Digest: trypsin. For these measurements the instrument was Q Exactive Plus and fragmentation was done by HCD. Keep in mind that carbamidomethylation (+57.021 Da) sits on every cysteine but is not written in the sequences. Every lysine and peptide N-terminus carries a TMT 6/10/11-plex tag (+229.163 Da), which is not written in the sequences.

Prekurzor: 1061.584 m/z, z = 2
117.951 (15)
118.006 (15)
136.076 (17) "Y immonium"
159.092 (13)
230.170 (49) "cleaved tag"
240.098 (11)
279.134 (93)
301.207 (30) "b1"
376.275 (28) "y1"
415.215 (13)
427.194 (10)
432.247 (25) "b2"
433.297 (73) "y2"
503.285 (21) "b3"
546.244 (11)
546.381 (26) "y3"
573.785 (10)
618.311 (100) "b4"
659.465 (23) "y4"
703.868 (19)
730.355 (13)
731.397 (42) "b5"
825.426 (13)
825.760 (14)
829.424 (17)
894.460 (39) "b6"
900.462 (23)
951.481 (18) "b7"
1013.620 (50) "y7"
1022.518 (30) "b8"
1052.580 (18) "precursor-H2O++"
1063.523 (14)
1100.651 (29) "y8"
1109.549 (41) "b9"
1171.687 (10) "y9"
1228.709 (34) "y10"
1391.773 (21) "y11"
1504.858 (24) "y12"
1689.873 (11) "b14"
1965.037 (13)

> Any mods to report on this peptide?
No, there is none to report.

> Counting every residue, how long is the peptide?
The peptide has 16 residues.

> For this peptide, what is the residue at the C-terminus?
K (lysine).

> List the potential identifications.
- AMADLYGASPQELIGK | confident, 99%

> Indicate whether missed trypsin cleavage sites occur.
Zero.

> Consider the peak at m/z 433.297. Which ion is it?
The ion y2 accounts for m/z 433.297: the last 2 residues (GK), charge 1+.

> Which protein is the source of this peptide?
histidine kinase (DQK91_00690, A0A6P1ZL03), residues 489 to 504.